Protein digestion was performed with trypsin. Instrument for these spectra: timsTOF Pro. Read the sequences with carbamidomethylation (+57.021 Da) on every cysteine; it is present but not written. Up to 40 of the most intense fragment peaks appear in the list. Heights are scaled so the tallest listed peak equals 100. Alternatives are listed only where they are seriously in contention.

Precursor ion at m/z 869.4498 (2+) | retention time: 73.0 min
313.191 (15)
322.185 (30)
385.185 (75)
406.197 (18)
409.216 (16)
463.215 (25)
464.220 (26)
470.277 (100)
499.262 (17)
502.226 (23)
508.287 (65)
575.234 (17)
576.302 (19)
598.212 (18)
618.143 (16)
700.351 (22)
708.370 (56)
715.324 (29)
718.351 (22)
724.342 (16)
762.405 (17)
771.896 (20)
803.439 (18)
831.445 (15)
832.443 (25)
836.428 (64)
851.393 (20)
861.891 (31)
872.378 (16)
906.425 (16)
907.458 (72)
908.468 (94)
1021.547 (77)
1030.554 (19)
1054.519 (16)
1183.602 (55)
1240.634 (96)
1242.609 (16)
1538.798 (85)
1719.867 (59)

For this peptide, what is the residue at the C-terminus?
R, arginine.

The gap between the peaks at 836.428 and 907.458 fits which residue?
Here the gap is 71.030, a match for alanine (A) with its residue mass of 71.037.

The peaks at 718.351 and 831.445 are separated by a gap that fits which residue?
Gap of 113.094 observed, consistent with residue mass 113.084 for leucine or isoleucine (L/I).

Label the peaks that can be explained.
y2 = 322.19 | b4 = 385.19 | y4 = 508.29 | b7-H2O = 700.35 | y6 = 708.37 | b7 = 718.35 | a8 = 803.44 | b8 = 831.45 | y7 = 836.43 | y8 = 907.46 | y10 = 1183.60 | y11 = 1240.63 | y14 = 1538.80

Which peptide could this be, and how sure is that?
AQQGIGYLAQEASVFR [very high]

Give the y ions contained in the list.
y2, y4, y6, y7, y8, y10, y11 and y14.

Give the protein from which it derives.
Lipopolysaccharide export system ATP-binding protein (SAMN05444388_103272, A0A1M7DH59), residues 75 to 90 (other genes whose proteins hold it: 1).